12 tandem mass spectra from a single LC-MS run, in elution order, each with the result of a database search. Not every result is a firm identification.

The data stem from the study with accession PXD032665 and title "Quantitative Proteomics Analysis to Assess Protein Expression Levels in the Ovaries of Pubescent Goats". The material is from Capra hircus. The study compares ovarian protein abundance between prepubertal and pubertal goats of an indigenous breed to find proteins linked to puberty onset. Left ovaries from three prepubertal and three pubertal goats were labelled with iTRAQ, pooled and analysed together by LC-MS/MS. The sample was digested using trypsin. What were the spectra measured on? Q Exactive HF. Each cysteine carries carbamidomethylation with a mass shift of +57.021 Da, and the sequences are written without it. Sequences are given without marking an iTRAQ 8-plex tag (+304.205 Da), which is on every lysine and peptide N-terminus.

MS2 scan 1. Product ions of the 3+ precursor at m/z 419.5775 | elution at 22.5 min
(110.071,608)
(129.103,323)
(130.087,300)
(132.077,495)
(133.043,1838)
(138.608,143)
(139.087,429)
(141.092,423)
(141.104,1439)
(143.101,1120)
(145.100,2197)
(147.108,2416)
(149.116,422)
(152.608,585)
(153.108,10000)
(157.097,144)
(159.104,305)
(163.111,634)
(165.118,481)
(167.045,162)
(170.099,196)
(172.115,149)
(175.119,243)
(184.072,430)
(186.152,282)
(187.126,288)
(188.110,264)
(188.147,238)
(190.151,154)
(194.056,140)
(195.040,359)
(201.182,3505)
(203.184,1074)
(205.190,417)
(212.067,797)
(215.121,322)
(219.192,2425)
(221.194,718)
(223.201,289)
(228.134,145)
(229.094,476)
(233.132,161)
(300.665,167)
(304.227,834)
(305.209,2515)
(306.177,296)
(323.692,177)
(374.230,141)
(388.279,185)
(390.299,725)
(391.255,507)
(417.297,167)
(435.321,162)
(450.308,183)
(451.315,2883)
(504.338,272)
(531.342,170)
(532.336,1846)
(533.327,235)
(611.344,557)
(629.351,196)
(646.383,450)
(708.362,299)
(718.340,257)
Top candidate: no peptide assigned

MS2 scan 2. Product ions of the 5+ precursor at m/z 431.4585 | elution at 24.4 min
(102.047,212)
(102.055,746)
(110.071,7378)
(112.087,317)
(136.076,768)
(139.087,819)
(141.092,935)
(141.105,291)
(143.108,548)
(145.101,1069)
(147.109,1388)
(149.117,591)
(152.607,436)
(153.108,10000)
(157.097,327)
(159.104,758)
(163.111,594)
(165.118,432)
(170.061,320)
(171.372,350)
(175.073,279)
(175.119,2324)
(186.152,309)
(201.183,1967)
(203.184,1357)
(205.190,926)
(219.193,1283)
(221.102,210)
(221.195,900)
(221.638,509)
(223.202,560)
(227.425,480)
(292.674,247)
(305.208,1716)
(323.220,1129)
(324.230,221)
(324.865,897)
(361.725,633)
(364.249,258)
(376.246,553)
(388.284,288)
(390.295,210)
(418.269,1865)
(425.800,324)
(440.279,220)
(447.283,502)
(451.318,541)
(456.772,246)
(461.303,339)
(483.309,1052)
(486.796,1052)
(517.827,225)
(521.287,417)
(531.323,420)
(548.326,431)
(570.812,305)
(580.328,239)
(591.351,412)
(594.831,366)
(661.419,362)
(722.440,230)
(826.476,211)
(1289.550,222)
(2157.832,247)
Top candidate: IKDSEHLKDR [likely, 70%]
Fragment matches:
(102.047,212) [?]
(102.055,746) [immonium E]
(110.071,7378) [immonium H]
(112.087,317) [immonium R-17]
(136.076,768) [?]
(139.087,819) [?]
(141.092,935) [?]
(141.105,291) [?]
(143.108,548) [?]
(145.101,1069) [?]
(147.109,1388) [?]
(149.117,591) [?]
(152.607,436) [?]
(153.108,10000) [?]
(157.097,327) [?]
(159.104,758) [?]
(163.111,594) [?]
(165.118,432) [?]
(170.061,320) [?]
(171.372,350) [?]
(175.073,279) [?]
(175.119,2324) [y1]
(186.152,309) [?]
(201.183,1967) [?]
(203.184,1357) [?]
(205.190,926) [?]
(219.193,1283) [?]
(221.102,210) [?]
(221.195,900) [?]
(221.638,509) [?]
(223.202,560) [?]
(227.425,480) [?]
(292.674,247) [?]
(305.208,1716) [?]
(323.220,1129) [?]
(324.230,221) [?]
(324.865,897) [y5^3]
(361.725,633) [y3^2]
(364.249,258) [?]
(376.246,553) [?]
(388.284,288) [?]
(390.295,210) [a1]
(418.269,1865) [y4^2]
(425.800,324) [b2^2]
(440.279,220) [?]
(447.283,502) [?]
(451.318,541) [?]
(456.772,246) [?]
(461.303,339) [?]
(483.309,1052) [b3^2]
(486.796,1052) [y5^2]
(517.827,225) [b4-18^2]
(521.287,417) [?]
(531.323,420) [?]
(548.326,431) [?]
(570.812,305) [?]
(580.328,239) [?]
(591.351,412) [b5^2]
(594.831,366) [y7^2]
(661.419,362) [int(LKD)]
(722.440,230) [y3]
(826.476,211) [?]
(1289.550,222) [?]
(2157.832,247) [?]

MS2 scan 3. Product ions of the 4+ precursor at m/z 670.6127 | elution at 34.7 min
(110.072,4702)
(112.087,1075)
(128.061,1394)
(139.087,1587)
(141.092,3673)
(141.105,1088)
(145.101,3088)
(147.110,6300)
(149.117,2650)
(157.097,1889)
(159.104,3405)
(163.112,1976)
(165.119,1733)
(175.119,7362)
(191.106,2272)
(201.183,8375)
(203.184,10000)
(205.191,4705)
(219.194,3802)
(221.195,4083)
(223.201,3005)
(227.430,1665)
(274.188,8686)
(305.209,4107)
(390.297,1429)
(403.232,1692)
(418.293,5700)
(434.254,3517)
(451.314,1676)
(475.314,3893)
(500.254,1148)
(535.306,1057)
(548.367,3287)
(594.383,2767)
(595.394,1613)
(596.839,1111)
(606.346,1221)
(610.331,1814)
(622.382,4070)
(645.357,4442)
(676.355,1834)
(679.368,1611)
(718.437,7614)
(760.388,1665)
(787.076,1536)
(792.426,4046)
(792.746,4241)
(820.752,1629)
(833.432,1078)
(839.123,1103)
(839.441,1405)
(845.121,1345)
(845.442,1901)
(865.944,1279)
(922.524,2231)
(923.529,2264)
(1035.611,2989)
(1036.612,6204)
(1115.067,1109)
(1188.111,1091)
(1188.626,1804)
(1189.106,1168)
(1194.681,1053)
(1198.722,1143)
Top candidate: ETASLRQEMHKDLEEVR [confident, 99%]
Modified residues: only the fixed ones; Intensity explained: 21%; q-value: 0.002; Order not shown by the fragments: S4-E8, M9-H10, L13-E14
Fragment matches:
(110.072,4702) [immonium H]
(112.087,1075) [immonium R-17]
(128.061,1394) [?]
(139.087,1587) [?]
(141.092,3673) [?]
(141.105,1088) [?]
(145.101,3088) [?]
(147.110,6300) [?]
(149.117,2650) [?]
(157.097,1889) [?]
(159.104,3405) [?]
(163.112,1976) [?]
(165.119,1733) [?]
(175.119,7362) [y1]
(191.106,2272) [?]
(201.183,8375) [?]
(203.184,10000) [?]
(205.191,4705) [?]
(219.194,3802) [?]
(221.195,4083) [?]
(223.201,3005) [?]
(227.430,1665) [?]
(274.188,8686) [y2]
(305.209,4107) [?]
(390.297,1429) [?]
(403.232,1692) [y3]
(418.293,5700) [?]
(434.254,3517) [b1]
(451.314,1676) [?]
(475.314,3893) [?]
(500.254,1148) [?]
(535.306,1057) [b2]
(548.367,3287) [?]
(594.383,2767) [?]
(595.394,1613) [?]
(596.839,1111) [y7^2]
(606.346,1221) [b3]
(610.331,1814) [b8^2]
(622.382,4070) [?]
(645.357,4442) [y5]
(676.355,1834) [?]
(679.368,1611) [?]
(718.437,7614) [?]
(760.388,1665) [y6]
(787.076,1536) [?]
(792.426,4046) [?]
(792.746,4241) [?]
(820.752,1629) [?]
(833.432,1078) [?]
(839.123,1103) [?]
(839.441,1405) [?]
(845.121,1345) [?]
(845.442,1901) [?]
(865.944,1279) [?]
(922.524,2231) [?]
(923.529,2264) [?]
(1035.611,2989) [?]
(1036.612,6204) [?]
(1115.067,1109) [y16-17^2]
(1188.111,1091) [?]
(1188.626,1804) [?]
(1189.106,1168) [?]
(1194.681,1053) [?]
(1198.722,1143) [?]

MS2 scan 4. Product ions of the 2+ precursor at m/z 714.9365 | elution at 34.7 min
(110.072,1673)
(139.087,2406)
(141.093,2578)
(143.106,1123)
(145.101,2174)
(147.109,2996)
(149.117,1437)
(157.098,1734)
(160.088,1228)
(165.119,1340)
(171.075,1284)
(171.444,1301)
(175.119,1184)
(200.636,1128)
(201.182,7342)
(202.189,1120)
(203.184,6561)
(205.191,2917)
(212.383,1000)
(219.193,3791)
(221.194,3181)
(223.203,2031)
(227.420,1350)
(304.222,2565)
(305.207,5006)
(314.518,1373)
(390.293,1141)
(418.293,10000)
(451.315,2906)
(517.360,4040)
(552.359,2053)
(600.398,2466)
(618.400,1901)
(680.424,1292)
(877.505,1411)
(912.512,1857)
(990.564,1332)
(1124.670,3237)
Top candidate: LVTMQTK [likely, 70%]
Fragment matches:
(110.072,1673) [?]
(139.087,2406) [?]
(141.093,2578) [?]
(143.106,1123) [?]
(145.101,2174) [?]
(147.109,2996) [?]
(149.117,1437) [?]
(157.098,1734) [?]
(160.088,1228) [?]
(165.119,1340) [?]
(171.075,1284) [?]
(171.444,1301) [?]
(175.119,1184) [?]
(200.636,1128) [?]
(201.182,7342) [?]
(202.189,1120) [?]
(203.184,6561) [?]
(205.191,2917) [?]
(212.383,1000) [?]
(219.193,3791) [?]
(221.194,3181) [?]
(223.203,2031) [?]
(227.420,1350) [?]
(304.222,2565) [?]
(305.207,5006) [?]
(314.518,1373) [?]
(390.293,1141) [a1]
(418.293,10000) [b1]
(451.315,2906) [y1]
(517.360,4040) [b2]
(552.359,2053) [y2]
(600.398,2466) [b3-18]
(618.400,1901) [b3]
(680.424,1292) [y3]
(877.505,1411) [b5]
(912.512,1857) [y5]
(990.564,1332) [?]
(1124.670,3237) [?]

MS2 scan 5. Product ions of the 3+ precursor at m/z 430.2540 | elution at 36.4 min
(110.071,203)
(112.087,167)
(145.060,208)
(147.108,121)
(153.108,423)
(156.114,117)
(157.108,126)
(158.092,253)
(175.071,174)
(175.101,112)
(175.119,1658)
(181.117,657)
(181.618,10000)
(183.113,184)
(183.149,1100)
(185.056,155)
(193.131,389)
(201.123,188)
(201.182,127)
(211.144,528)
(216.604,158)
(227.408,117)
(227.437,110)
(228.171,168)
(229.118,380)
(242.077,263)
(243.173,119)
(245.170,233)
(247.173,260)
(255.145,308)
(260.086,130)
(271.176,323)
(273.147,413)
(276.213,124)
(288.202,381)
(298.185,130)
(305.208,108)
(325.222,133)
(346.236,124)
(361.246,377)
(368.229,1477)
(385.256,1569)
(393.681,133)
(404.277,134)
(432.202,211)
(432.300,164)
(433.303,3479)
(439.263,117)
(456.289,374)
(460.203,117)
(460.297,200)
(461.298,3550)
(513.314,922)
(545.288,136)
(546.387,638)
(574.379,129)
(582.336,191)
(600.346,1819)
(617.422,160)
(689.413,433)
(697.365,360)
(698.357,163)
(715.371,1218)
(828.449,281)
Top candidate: unknown

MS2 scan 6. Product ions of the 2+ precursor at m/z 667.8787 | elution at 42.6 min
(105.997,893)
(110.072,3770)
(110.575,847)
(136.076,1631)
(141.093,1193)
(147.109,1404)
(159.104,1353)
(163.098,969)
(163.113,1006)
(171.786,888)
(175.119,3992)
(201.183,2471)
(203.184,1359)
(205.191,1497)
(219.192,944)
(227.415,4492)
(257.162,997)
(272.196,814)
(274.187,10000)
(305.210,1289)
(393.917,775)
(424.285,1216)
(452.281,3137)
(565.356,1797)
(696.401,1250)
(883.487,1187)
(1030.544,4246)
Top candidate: FIMLHDVR [likely, 65%]
Fragment matches:
(105.997,893) [?]
(110.072,3770) [immonium H]
(110.575,847) [?]
(136.076,1631) [?]
(141.093,1193) [?]
(147.109,1404) [?]
(159.104,1353) [?]
(163.098,969) [?]
(163.113,1006) [?]
(171.786,888) [?]
(175.119,3992) [y1]
(201.183,2471) [?]
(203.184,1359) [?]
(205.191,1497) [?]
(219.192,944) [?]
(227.415,4492) [?]
(257.162,997) [y2-17]
(272.196,814) [?]
(274.187,10000) [y2]
(305.210,1289) [whole tag]
(393.917,775) [?]
(424.285,1216) [a1]
(452.281,3137) [b1]
(565.356,1797) [b2]
(696.401,1250) [b3]
(883.487,1187) [y7]
(1030.544,4246) [?]

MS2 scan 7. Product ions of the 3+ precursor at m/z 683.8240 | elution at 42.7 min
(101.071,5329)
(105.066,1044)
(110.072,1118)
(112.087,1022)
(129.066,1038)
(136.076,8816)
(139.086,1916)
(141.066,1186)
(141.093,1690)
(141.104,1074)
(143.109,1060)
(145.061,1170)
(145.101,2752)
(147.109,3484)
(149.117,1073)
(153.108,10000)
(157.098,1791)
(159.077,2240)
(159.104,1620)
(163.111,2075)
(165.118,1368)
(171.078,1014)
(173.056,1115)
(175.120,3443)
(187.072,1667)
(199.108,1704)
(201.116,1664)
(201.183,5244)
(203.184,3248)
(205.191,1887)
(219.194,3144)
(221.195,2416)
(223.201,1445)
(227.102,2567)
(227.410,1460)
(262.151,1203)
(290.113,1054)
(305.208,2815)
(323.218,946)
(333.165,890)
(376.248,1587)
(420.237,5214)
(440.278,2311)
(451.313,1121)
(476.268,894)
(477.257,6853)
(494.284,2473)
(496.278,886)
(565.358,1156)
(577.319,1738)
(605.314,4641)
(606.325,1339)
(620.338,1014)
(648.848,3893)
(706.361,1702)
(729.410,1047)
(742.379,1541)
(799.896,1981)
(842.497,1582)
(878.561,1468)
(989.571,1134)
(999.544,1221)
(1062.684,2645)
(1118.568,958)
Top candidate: no confident match

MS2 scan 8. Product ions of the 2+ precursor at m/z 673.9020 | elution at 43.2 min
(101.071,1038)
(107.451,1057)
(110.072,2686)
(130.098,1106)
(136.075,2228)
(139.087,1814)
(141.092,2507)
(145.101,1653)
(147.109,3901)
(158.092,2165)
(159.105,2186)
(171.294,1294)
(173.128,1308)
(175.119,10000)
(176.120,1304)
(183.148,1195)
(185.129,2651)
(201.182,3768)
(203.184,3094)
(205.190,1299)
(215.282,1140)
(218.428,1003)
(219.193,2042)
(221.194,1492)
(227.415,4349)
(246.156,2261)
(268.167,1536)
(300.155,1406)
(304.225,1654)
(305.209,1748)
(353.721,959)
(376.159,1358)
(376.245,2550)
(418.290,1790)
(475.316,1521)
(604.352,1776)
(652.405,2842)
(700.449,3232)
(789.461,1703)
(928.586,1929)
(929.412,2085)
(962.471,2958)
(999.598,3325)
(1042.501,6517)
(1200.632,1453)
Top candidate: no peptide assigned

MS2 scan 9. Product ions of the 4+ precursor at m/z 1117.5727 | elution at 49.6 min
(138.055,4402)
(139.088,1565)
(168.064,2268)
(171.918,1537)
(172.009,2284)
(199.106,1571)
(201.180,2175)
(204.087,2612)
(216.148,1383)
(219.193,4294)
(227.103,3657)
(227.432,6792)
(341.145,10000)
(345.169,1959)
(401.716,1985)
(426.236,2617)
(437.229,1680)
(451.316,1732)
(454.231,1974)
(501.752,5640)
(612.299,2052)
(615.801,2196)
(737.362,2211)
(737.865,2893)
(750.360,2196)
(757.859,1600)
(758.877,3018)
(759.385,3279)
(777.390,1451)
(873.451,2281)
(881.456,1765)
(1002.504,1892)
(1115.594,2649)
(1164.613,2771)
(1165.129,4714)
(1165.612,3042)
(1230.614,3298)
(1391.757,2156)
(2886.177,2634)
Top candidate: not identified

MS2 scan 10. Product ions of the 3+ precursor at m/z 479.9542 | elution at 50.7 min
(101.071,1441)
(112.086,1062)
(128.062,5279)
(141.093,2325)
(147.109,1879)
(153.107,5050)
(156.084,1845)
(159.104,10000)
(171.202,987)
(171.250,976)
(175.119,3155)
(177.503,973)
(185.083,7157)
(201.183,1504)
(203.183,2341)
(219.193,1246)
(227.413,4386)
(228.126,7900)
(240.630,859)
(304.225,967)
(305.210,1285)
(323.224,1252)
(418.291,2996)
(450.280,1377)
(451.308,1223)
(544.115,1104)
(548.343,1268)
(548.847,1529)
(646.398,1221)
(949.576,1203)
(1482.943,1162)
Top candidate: none found

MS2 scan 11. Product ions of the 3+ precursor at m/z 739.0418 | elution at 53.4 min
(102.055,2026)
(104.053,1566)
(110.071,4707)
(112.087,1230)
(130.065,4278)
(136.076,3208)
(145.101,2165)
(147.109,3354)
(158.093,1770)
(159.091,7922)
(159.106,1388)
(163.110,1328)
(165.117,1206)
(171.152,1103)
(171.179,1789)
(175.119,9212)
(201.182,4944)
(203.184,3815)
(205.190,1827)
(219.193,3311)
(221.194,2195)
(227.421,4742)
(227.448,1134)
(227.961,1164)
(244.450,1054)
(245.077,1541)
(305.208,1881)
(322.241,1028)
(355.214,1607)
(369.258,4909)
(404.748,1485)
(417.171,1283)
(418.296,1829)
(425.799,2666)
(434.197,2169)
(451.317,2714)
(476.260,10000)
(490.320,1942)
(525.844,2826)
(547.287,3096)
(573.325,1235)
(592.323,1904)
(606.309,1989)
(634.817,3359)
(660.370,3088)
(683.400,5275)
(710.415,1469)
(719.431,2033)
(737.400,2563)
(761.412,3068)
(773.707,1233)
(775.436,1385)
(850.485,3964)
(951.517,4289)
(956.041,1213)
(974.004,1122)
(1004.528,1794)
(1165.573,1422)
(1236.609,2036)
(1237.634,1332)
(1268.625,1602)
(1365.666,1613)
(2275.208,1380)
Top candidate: REFVDMEGWTLLSGDR [confident, 98%]
Modified residues: only the fixed ones; Intensity explained: 37%; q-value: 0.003; Order not shown by the fragments: R1-D5, M6-E7, S13-D15
Fragment matches:
(102.055,2026) [immonium E]
(104.053,1566) [immonium M]
(110.071,4707) [?]
(112.087,1230) [immonium R-17]
(130.065,4278) [?]
(136.076,3208) [?]
(145.101,2165) [?]
(147.109,3354) [?]
(158.093,1770) [y1-17]
(159.091,7922) [immonium W]
(159.106,1388) [?]
(163.110,1328) [?]
(165.117,1206) [?]
(171.152,1103) [?]
(171.179,1789) [?]
(175.119,9212) [y1]
(201.182,4944) [?]
(203.184,3815) [?]
(205.190,1827) [?]
(219.193,3311) [?]
(221.194,2195) [?]
(227.421,4742) [?]
(227.448,1134) [?]
(227.961,1164) [?]
(244.450,1054) [?]
(245.077,1541) [?]
(305.208,1881) [?]
(322.241,1028) [?]
(355.214,1607) [?]
(369.258,4909) [?]
(404.748,1485) [?]
(417.171,1283) [y4-17]
(418.296,1829) [?]
(425.799,2666) [?]
(434.197,2169) [y4]
(451.317,2714) [?]
(476.260,10000) [b5^2]
(490.320,1942) [?]
(525.844,2826) [?]
(547.287,3096) [y5]
(573.325,1235) [b2-17]
(592.323,1904) [?]
(606.309,1989) [b7^2]
(634.817,3359) [b8^2]
(660.370,3088) [y6]
(683.400,5275) [?]
(710.415,1469) [?]
(719.431,2033) [?]
(737.400,2563) [?]
(761.412,3068) [y7]
(773.707,1233) [?]
(775.436,1385) [?]
(850.485,3964) [?]
(951.517,4289) [b5]
(956.041,1213) [?]
(974.004,1122) [?]
(1004.528,1794) [y9]
(1165.573,1422) [?]
(1236.609,2036) [?]
(1237.634,1332) [?]
(1268.625,1602) [b8]
(1365.666,1613) [?]
(2275.208,1380) [?]

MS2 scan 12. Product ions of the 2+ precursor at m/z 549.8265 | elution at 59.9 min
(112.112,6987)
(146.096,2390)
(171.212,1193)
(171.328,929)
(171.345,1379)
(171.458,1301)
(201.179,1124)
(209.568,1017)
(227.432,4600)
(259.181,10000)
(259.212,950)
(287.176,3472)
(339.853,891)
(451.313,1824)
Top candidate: none found